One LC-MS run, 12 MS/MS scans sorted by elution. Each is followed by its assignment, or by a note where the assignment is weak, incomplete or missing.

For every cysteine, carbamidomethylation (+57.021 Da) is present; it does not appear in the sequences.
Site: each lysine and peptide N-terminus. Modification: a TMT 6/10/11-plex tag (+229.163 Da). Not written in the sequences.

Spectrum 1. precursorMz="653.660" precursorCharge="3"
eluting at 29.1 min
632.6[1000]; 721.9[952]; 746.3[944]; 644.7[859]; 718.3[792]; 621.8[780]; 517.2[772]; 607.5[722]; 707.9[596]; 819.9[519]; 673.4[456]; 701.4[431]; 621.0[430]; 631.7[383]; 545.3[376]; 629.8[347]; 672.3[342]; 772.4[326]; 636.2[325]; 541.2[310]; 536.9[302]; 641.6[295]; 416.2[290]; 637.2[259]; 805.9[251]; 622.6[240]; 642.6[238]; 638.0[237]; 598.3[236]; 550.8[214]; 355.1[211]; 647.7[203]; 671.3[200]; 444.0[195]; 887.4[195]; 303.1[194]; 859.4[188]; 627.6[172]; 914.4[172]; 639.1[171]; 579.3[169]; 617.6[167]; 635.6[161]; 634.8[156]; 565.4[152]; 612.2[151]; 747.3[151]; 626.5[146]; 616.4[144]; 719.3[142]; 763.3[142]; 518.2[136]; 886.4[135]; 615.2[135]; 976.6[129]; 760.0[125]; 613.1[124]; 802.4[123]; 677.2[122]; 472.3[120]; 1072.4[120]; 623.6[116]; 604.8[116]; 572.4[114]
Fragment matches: no ion series assigned
ID: unknown

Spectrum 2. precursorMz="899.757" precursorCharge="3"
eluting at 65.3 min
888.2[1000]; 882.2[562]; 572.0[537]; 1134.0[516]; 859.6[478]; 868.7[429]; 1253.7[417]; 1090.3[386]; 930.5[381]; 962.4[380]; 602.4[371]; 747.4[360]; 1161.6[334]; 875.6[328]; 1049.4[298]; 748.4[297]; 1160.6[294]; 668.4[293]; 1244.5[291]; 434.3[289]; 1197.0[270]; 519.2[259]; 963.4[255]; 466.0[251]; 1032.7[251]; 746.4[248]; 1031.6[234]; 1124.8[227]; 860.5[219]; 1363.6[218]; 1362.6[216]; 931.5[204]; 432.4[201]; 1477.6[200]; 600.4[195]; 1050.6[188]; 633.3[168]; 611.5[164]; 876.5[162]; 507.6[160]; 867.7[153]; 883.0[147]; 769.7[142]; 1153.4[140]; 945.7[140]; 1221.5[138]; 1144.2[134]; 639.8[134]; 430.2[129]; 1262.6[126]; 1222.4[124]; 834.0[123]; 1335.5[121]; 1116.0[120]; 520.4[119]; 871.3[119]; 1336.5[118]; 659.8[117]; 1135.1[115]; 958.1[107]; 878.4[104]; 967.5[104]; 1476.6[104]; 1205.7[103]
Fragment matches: 859.6 = b7+, 868.7 = b17++, 1090.3 = b21++, 930.5 = b8+, 962.4 = y9+, 602.4 = b4+, 747.4 = y7+, 875.6 = y8+, 1049.4 = y10+, 1160.6 = b10+, 668.4 = y14++, 434.3 = b2+, 519.2 = y5+, 963.4 = y9+ iso1, 746.4 = b6+, 1031.6 = b9+, 860.5 = b7+ iso1, 1363.6 = b12+ iso1, 1362.6 = b12+, 931.5 = b8+ iso1, 432.4 = y4+, 633.3 = y6+, 611.5 = y12++, 876.5 = y8+ iso1, 769.7 = y16++, 1221.5 = y12+, 639.8 = y13++, 1262.6 = b25++, 1222.4 = y12+ iso1, 834.0 = y17++, 1335.5 = y14+, 520.4 = y5+ iso1, 1336.5 = y14+ iso1, 1476.6 = b14+, 1205.7 = b24++
ID: GFPASGLATESDGGN[Deamidated]GSSQNNSGSIR [0.60] / GFPASGLATESDGGNGSSQN[Deamidated]NSGSIR [0.15] / GFPASGLATESDGGNGSSQ[Deamidated]NNSGSIR [0.10] / GFPASGLATESDGGNGSSQNN[Deamidated]SGSIR [0.05]
Source protein: Activating molecule in BECN1-regulated autophagy protein 1 (AMBRA1, Q9C0C7)

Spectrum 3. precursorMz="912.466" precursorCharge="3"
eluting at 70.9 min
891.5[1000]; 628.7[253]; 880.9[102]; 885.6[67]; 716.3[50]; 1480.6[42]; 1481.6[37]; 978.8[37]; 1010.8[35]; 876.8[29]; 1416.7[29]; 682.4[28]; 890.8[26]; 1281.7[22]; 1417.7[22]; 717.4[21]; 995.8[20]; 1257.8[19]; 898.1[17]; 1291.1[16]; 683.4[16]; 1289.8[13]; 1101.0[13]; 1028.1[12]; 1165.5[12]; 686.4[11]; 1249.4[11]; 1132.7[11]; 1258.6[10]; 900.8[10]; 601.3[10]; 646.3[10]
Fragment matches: 628.7 = y12++, 716.3 = b4+, 1480.6 = b11+, 1481.6 = b11+ iso1, 1010.8 = y19++, 682.4 = y6+, 717.4 = b4+ iso1, 683.4 = y6+ iso1
ID: LEEDINSSM[Oxidation]TN[Deamidated]STAASRPPVTLR [0.40]

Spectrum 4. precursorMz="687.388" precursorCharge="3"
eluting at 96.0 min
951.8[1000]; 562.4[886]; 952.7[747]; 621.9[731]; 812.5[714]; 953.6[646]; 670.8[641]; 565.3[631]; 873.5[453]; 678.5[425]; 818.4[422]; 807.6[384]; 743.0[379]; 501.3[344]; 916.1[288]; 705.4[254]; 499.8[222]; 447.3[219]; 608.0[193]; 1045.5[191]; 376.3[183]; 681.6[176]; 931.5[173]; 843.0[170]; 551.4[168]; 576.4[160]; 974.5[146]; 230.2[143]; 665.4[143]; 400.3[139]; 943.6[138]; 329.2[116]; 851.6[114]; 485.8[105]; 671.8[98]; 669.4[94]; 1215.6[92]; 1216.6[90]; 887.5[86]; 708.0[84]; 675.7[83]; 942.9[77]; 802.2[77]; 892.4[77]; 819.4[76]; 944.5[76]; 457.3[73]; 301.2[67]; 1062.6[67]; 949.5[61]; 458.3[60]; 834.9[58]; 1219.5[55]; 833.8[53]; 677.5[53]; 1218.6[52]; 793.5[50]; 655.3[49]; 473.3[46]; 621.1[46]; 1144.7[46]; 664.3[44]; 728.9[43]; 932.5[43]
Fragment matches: 565.3 = b8++, 501.3 = b7++, 665.4 = b10++, 942.9 = b15++, 457.3 = a3+, 301.2 = b1+
ID: AALSRSWQEARLQ[Deamidated]GVR at M+2 [0.70] / AALSRSWQ[Deamidated]EARLQGVR at M+2 [0.15]
Source protein: Medium-chain acyl-CoA ligase ACSF2, mitochondrial (ACSF2, Q96CM8)

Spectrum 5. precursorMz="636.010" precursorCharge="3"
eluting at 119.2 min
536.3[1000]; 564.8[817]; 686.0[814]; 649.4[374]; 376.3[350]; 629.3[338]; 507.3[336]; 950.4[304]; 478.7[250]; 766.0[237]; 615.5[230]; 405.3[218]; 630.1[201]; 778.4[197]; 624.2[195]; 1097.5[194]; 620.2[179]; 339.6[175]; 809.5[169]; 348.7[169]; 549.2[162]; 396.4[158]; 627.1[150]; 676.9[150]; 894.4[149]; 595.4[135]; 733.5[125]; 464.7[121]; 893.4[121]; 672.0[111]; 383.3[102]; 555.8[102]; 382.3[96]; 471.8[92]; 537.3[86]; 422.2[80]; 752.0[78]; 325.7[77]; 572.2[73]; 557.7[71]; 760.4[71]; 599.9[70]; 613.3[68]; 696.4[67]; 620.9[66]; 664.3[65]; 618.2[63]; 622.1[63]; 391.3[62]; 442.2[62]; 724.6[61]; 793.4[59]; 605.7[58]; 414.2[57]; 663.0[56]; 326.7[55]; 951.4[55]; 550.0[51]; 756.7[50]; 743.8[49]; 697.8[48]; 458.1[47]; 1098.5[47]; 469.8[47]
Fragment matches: 536.3 = y2+, 564.8 = b8++, 686.0 = b10++, 649.4 = y3+, 376.3 = y1+, 629.3 = b9++, 507.3 = b7++, 950.4 = y6+, 478.7 = b6++, 766.0 = b11++, 405.3 = b5++, 778.4 = y4+, 1097.5 = y7+, 809.5 = b5+, 348.7 = b4++, 549.2 = y7++, 676.9 = b10-H2O++, 595.4 = b3+, 893.4 = y5+, 555.8 = b8-H2O++, 537.3 = y2+ iso1, 760.4 = y4-H2O+, 696.4 = b4+, 951.4 = y6+ iso1, 1098.5 = y7+ iso1, 469.8 = b6-H2O++
ID: S[Formyl]LHTLFGDELCK [0.85]
Source protein: Albumin (ALB, P02769)

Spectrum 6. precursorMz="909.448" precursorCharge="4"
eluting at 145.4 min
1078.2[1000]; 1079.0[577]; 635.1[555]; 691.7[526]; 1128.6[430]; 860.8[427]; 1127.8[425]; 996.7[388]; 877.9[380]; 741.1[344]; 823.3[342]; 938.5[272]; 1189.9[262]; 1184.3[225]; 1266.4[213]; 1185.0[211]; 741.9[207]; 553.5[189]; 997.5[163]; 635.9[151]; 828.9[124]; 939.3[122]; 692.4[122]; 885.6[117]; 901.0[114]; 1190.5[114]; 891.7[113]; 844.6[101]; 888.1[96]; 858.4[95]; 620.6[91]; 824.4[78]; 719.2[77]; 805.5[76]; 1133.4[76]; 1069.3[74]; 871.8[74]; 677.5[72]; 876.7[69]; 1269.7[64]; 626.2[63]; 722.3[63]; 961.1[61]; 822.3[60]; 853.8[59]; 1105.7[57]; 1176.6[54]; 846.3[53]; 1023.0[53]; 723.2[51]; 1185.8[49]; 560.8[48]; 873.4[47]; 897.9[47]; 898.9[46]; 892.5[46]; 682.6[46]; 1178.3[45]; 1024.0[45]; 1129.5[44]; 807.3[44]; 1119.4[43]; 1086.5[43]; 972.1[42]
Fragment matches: 1078.2 = y18++, 635.1 = b9++, 691.7 = b10++, 1127.8 = y19++, 996.7 = y17++, 741.1 = b11++, 823.3 = b5+, 1184.3 = y20++, 553.5 = b8++, 824.4 = b5+ iso1, 805.5 = b5-H2O+, 722.3 = b4+, 1105.7 = b8+
ID: HLLETPGQYLVYN[Deamidated]GDLVEYDADHM[Oxidation]AQLQR [0.15] / HLLETPGQYLVYNGDLVEYDADHM[Oxidation]AQLQ[Deamidated]R [0.10] / HLLETPGQYLVYNGDLVEYDADHM[Oxidation]AQ[Deamidated]LQR [0.10]

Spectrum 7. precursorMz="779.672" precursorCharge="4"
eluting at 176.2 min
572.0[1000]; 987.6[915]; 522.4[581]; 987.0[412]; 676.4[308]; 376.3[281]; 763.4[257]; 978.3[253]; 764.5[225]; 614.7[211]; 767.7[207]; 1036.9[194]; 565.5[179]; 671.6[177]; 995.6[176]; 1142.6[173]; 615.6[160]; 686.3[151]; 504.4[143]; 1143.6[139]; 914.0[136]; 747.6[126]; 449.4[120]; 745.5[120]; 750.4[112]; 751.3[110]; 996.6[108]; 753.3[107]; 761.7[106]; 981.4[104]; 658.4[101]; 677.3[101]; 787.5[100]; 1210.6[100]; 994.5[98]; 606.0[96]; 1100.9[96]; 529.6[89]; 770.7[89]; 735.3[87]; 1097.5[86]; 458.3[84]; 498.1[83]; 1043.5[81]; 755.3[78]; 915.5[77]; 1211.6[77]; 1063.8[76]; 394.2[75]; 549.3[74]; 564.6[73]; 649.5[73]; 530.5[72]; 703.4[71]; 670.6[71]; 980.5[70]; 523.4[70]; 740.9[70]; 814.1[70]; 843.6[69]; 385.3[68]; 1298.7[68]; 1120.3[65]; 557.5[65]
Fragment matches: 572.0 = b8++, 522.4 = b7++, 987.0 = y16++, 676.4 = y4+, 376.3 = y1+, 763.4 = y5+, 1036.9 = y17++, 1142.6 = b8+, 686.3 = b4+, 504.4 = y2+, 1143.6 = b8+ iso1, 745.5 = y5-H2O+, 658.4 = y4-H2O+ or a4+, 677.3 = y4+ iso1, 787.5 = b5+, 1100.9 = y18++, 1043.5 = b7+, 915.5 = b6+, 1063.8 = b17++, 394.2 = b5++, 1120.3 = b18++, 557.5 = b3+
ID: AQQETQQVPTEEVSLEVLLSN[Deamidated]GQK at M+1 [0.90]
Source protein: Sorting nexin-17 (SNX17, Q15036)

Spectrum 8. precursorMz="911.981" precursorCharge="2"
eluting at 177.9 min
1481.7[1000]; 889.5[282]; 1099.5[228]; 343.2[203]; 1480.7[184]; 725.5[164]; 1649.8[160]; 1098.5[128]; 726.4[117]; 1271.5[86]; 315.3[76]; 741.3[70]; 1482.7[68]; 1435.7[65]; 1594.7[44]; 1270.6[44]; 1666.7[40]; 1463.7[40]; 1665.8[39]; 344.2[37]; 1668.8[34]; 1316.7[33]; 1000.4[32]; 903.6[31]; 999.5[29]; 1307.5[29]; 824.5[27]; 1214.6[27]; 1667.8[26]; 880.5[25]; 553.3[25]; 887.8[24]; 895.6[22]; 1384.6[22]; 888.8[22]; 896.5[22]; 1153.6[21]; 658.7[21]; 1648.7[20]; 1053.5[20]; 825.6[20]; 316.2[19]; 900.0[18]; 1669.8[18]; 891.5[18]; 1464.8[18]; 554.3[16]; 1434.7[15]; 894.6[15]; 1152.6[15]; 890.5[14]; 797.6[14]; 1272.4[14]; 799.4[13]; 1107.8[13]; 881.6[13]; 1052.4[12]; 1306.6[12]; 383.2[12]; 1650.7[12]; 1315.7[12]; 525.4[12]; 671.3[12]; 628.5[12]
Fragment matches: 343.2 = b1+, 1480.7 = y13+, 725.5 = b5+, 1098.5 = y9+, 315.3 = a1+, 1270.6 = y11+, 1463.7 = y13-NH3+, 999.5 = y8+, 824.5 = b6+, 553.3 = b3+, 895.6 = b7+, 1648.7 = b13+, 1464.8 = y13-NH3+ iso1, 1152.6 = b9+, 799.4 = y6+, 525.4 = a3+, 671.3 = y5+
ID: LPIGDVAT[Formyl]QYFADR [0.90]
Source protein: T-complex protein 1 subunit eta (CCT7, Q99832)

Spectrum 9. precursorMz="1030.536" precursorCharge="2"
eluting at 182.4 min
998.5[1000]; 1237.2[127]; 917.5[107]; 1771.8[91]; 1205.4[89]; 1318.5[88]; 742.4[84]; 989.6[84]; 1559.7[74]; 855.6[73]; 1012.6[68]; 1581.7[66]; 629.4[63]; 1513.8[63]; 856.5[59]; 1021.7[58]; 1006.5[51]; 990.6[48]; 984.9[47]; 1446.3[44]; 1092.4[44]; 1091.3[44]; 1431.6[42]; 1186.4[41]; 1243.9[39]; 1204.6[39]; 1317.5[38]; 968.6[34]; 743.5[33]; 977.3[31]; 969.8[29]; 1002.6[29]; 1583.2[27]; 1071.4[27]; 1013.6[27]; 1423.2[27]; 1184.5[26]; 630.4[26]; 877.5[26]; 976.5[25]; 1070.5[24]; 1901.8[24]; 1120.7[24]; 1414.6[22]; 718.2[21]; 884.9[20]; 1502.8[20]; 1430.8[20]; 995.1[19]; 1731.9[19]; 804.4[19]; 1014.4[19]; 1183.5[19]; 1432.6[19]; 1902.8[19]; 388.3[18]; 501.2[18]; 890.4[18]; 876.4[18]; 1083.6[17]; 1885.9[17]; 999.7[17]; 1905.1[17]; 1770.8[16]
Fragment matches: 1771.8 = b14+, 1205.4 = y10+, 1318.5 = y11+, 742.4 = b5+, 855.6 = b6+, 629.4 = b4+, 1021.7 = parent-H2O++, 1092.4 = y9+, 1431.6 = y12+, 968.6 = b7+, 743.5 = b5+ iso1, 977.3 = y8+, 630.4 = b4+ iso1, 1414.6 = y12-NH3+, 718.2 = y6+, 1502.8 = b11+, 1432.6 = y12+ iso1, 1083.6 = b8+, 1885.9 = b15+
ID: SALQIIIN[Deamidated]CVCGPDNR [0.85]
Source protein: DDB1- and CUL4-associated factor 1 (DCAF1, Q9Y4B6)

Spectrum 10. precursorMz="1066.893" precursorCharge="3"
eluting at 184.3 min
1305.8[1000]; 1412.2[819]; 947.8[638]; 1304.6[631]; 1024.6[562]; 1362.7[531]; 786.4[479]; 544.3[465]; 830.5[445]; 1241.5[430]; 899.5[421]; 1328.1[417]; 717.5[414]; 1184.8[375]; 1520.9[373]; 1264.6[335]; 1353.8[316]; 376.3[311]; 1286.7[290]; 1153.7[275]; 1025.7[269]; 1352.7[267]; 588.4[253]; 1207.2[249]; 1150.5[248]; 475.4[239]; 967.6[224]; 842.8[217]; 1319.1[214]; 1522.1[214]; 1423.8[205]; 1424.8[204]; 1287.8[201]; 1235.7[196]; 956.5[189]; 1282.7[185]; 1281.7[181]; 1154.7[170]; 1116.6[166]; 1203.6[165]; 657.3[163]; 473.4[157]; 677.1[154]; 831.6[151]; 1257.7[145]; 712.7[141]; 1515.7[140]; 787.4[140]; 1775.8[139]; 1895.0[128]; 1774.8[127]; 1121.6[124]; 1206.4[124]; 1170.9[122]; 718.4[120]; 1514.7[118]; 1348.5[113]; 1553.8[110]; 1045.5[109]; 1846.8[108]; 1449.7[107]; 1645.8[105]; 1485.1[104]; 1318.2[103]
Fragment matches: 1305.8 = b23++, 1412.2 = b25++, 947.8 = y15++ or y24+++, 1304.6 = b11+, 1024.6 = y7+, 1362.7 = b24++, 786.4 = b6+, 544.3 = b4+, 830.5 = y5+, 1241.5 = b22++, 899.5 = b7+, 1328.1 = y22++, 717.5 = y4+, 1184.8 = b21++, 376.3 = y1+, 1286.7 = b11-H2O+, 1153.7 = y8+, 1025.7 = y7+ iso1, 1352.7 = y10+, 588.4 = y3+, 1150.5 = y19++, 475.4 = y2+, 967.6 = y6+, 842.8 = y13++, 1319.1 = y22-NH3++ or y22-H2O++, 1423.8 = y11+, 1424.8 = y11+ iso1, 1287.8 = b11-H2O+ iso1, 956.5 = b8+, 1281.7 = y9+, 1154.7 = y8+ iso1, 1116.6 = b9+, 1203.6 = b10+, 657.3 = b5+, 677.1 = y10++, 831.6 = y5+ iso1, 712.7 = y11++, 787.4 = b6+ iso1, 1775.8 = b15+ iso1, 1774.8 = b15+, 1121.6 = y18++, 718.4 = y4+ iso1, 1514.7 = b13+, 1449.7 = y25++, 1645.8 = b14+
ID: AGADIELGCSTPLMEAAQEGHLELVK at M+1 [0.70] / AGADIELGCSTPLMEAAQ[Deamidated]EGHLELVK [0.30]
Source protein: Ankyrin repeat domain-containing protein 17 (ANKRD17, O75179)

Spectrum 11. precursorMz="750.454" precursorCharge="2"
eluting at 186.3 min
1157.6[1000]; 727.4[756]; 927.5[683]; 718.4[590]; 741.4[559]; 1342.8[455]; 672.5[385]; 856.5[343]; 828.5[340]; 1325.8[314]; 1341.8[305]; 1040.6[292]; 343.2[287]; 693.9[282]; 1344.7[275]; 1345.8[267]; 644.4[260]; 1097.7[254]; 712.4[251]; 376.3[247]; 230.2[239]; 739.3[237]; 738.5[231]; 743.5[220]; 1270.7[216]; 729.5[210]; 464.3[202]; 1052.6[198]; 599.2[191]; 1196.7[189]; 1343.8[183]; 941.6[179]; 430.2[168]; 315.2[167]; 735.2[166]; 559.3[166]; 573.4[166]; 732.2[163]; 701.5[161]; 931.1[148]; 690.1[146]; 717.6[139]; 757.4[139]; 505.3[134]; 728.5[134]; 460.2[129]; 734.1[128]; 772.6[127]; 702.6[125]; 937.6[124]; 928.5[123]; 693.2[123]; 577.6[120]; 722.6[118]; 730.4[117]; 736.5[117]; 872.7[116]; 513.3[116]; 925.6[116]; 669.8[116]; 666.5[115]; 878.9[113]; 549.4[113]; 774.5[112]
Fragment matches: 1157.6 = y11+, 927.5 = b7+, 741.4 = parent-H2O++, 672.5 = b4+, 856.5 = b6+, 828.5 = y8+, 1325.8 = b11+, 1040.6 = b8+, 343.2 = b1+, 644.4 = y6+, 1097.7 = b9+, 743.5 = b5+, 1052.6 = y10-H2O+, 1196.7 = b10+, 941.6 = y9+, 430.2 = b2+, 315.2 = a1+, 559.3 = b3+, 573.4 = y5+, 757.4 = y7+, 460.2 = y4+, 928.5 = b7+ iso1
ID: LST[Formyl]IALALGVER [0.75] / LS[Formyl]TIALALGVER [0.15]

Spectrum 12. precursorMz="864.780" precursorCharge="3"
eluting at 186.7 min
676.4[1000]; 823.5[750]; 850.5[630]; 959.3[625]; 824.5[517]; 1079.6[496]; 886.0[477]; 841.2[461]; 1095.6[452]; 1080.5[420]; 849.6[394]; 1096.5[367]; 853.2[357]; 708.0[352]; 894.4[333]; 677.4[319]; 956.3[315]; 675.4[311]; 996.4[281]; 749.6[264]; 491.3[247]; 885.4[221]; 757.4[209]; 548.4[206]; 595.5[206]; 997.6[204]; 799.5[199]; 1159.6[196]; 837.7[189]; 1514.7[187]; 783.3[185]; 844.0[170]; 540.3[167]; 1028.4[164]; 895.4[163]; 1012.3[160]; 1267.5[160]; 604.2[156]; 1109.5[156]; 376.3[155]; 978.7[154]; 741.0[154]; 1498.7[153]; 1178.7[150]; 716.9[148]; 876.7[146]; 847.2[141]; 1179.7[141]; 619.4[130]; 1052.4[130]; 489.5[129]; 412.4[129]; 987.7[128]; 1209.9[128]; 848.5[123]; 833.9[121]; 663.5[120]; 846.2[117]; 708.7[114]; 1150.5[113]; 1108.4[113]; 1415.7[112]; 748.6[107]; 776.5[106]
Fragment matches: 676.4 = y4+, 823.5 = y5+, 959.3 = b16++ or y16++, 1079.6 = y8+, 1095.6 = b8+, 1080.5 = y8+ iso1, 849.6 = b6+ or b14++, 1096.5 = b8+ iso1, 708.0 = b11++, 894.4 = y6+, 677.4 = y4+ iso1, 675.4 = b4+, 996.4 = b7+, 749.6 = y12++, 491.3 = y2+, 885.4 = b15++, 757.4 = b12++, 997.6 = b7+ iso1, 540.3 = y8++, 895.4 = y6+ iso1, 1267.5 = b10+, 604.2 = b3+, 1109.5 = b19++, 376.3 = y1+, 978.7 = b17-H2O++, 1178.7 = y9+, 1179.7 = y9+ iso1, 619.4 = y3+, 412.4 = y5++, 987.7 = b17++, 663.5 = y10++
ID: M[Oxidation]NLASSFVN[Deamidated]GFVNAAFGQDK [0.90]
Source protein: 26S proteasome non-ATPase regulatory subunit 2 (PSMD2, Q13200)

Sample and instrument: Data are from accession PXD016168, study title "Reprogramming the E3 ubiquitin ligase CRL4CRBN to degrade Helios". Sample organism: Homo sapiens. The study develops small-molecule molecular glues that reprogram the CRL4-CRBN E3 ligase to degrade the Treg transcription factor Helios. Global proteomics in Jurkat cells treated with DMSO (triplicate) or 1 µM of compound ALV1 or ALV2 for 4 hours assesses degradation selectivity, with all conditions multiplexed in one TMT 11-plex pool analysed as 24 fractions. Experimental condition: run type: fraction series; strain: Jurkat; material: cells; health: T-cell acute lymphoblastic leukemia cell line; time: 4 hours; tmt channels: vehicle (DMSO) x3, ALV1 1 µM, ALV2 1 µM; fraction: 2. The protease here was trypsin. Data were collected with CID fragmentation on Orbitrap Fusion Lumos. Fragment masses are of low resolution, good to about 0.5 m/z.